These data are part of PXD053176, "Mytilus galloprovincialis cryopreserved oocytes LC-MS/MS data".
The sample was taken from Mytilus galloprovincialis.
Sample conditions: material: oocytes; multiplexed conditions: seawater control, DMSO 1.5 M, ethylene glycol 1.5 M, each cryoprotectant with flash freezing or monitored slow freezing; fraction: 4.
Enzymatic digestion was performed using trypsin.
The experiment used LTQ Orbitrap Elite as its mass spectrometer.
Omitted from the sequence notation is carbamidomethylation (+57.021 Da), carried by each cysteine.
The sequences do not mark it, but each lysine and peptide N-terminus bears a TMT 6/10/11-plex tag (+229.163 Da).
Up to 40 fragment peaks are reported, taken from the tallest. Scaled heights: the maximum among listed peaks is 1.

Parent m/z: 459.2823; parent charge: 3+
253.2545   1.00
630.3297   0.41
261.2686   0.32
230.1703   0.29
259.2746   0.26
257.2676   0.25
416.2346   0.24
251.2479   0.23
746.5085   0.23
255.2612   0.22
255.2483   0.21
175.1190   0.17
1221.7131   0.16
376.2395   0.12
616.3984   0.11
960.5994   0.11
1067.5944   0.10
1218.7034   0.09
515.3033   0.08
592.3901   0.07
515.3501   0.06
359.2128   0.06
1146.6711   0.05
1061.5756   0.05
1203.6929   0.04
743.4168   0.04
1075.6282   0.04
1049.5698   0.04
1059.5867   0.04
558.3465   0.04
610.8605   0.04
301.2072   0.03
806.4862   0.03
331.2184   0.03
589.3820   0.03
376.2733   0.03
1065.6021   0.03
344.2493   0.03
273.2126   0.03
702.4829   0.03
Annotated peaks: 175.1190 is y1; 746.5085 is y4; 960.5994 is y6; 1075.6282 is y7; 359.2128 is y7^3; 301.2072 is b1; 416.2346 is b2; 515.3033 is b3; 630.3297 is b4; 743.4168 is b5; 515.3501 is y2-NH3; 616.3984 is y3-NH3; 273.2126 is a1; 230.1703 is cleaved tag
Peptide: ADVDITKR
Probability: 99%
Elemental formula: C54[13C]8H108N14[15N]2O18
Mass error: +1.0 ppm
Explained intensity: 35%
Backbone bonds with an ion: 6 of 7
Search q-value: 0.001
Protein: Small ribosomal subunit protein uS13 (MGAL_10B015393, A0A8B6G0N3)
Organism: Mytilus galloprovincialis
Measured neutral mass: 1374.825 Da
Order taken from the database: T6-K7